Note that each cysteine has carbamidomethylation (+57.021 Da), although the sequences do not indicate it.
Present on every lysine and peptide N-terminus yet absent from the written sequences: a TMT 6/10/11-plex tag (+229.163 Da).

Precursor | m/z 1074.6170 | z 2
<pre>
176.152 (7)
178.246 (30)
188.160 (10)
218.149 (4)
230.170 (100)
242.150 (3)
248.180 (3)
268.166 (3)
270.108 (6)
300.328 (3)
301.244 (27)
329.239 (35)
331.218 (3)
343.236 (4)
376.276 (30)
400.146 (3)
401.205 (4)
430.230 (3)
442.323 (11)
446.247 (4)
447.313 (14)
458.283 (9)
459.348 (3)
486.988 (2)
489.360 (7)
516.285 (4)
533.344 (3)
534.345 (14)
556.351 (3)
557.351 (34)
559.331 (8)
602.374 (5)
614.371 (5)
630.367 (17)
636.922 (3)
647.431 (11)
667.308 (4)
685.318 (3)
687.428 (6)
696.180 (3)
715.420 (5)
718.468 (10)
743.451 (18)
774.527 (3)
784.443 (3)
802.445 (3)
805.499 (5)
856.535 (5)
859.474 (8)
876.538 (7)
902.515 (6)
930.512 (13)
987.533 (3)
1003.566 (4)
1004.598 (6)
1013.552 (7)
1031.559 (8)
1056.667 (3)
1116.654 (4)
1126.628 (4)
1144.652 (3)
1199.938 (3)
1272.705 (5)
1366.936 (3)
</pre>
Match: VIDGTSGATLQASALSAK
Confidence: high
Share of listed intensity explained: 66%
Bonds covered: 17 of 17
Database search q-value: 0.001
Protein's organism: Homo sapiens
Neutral mass: 2147.219 Da
Order taken from the database: none
Peak annotations:
<pre>
176.152 (7) <n/a>
178.246 (30) <n/a>
188.160 (10) <n/a>
218.149 (4) <n/a>
230.170 (100) <tag ion>
242.150 (3) <int. LQ>
248.180 (3) <n/a>
268.166 (3) <n/a>
270.108 (6) <n/a>
300.328 (3) <n/a>
301.244 (27) <a1>
329.239 (35) <b1>
331.218 (3) <n/a>
343.236 (4) <n/a>
376.276 (30) <y1>
400.146 (3) <n/a>
401.205 (4) <n/a>
430.230 (3) <n/a>
442.323 (11) <b2>
446.247 (4) <n/a>
447.313 (14) <y2>
458.283 (9) <n/a>
459.348 (3) <n/a>
486.988 (2) <n/a>
489.360 (7) <n/a>
516.285 (4) <n/a>
533.344 (3) <n/a>
534.345 (14) <y3>
556.351 (3) <n/a>
557.351 (34) <b3>
559.331 (8) <n/a>
602.374 (5) <n/a>
614.371 (5) <b4>
630.367 (17) <n/a>
636.922 (3) <n/a>
647.431 (11) <y4>
667.308 (4) <n/a>
685.318 (3) <n/a>
687.428 (6) <a5>
696.180 (3) <n/a>
715.420 (5) <b5>
718.468 (10) <y5>
743.451 (18) <n/a>
774.527 (3) <n/a>
784.443 (3) <b6-H2O>
802.445 (3) <b6>
805.499 (5) <y6>
856.535 (5) <n/a>
859.474 (8) <b7>
876.538 (7) <y7>
902.515 (6) <a8>
930.512 (13) <b8>
987.533 (3) <n/a>
1003.566 (4) <a9>
1004.598 (6) <y8>
1013.552 (7) <b9-H2O>
1031.559 (8) <b9>
1056.667 (3) <n/a>
1116.654 (4) <a10>
1126.628 (4) <b10-H2O>
1144.652 (3) <b10>
1199.938 (3) <n/a>
1272.705 (5) <b11>
1366.936 (3) <n/a>
</pre>

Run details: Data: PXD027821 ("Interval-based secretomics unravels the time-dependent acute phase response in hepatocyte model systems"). The sample under study is from Homo sapiens. The study measures time-resolved protein secretion of the hepatocyte cell lines HepG2 and HepaRG after acute-phase stimulation with IL1b or IL6, using short serum-free collection windows over several days. It also tests ADAM and matrix metalloprotease inhibitors, such as TAPI-0, for their effect on cell surface shedding. Samples were multiplexed with TMT labels. The sample: material: secretome (cell culture supernatant). Proteolysis was carried out with trypsin. Measurements were performed with Q Exactive as the instrument.